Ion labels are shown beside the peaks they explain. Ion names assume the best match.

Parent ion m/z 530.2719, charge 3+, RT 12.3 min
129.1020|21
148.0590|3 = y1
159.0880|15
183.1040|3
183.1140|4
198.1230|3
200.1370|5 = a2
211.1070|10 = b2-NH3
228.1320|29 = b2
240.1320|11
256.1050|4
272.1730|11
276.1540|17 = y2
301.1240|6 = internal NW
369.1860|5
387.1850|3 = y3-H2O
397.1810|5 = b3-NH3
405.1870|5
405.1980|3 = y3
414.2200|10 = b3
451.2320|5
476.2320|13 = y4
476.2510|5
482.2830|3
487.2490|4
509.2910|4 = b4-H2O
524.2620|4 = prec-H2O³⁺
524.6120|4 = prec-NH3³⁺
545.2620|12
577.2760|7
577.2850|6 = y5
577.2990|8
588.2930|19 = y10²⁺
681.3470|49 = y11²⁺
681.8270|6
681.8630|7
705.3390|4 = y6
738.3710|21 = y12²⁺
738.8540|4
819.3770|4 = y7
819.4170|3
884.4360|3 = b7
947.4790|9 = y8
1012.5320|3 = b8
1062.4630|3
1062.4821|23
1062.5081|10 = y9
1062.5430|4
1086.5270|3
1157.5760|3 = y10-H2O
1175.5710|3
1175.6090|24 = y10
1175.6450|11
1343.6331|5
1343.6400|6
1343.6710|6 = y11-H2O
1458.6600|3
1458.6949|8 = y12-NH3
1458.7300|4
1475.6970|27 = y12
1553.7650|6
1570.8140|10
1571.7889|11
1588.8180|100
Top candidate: INWLDKNQTAEKE - 99%
Modifications: none
Formula: C69H109N19O24
Calculated mass: 1587.7893 Da
Precursor mass error: +2.9 ppm
Intensity explained: 48%
Bond coverage: 12 of 12
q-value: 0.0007
Source protein: Heat shock cognate 71 kDa protein (HSPA8, P11142)
Residues: 578-590
Species: Homo sapiens
Measured neutral mass: 1587.794 Da
Order taken from the database: none

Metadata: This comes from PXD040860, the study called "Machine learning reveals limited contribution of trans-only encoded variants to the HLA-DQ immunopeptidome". Sample source (organism): Homo sapiens. Conditions of this sample: run type: fraction series; strain: IHW09031; material: HLA-homozygous B lymphoblastoid cells; medium: RPMI with 15% fetal bovine serum and sodium pyruvate; extract: HLA-DQ-bound peptides (SPVL3 antibody affinity eluate); fraction: RP-HPLC fraction 19. There was no protease digestion in this experiment. Acquisition was done on TripleTOF 5600.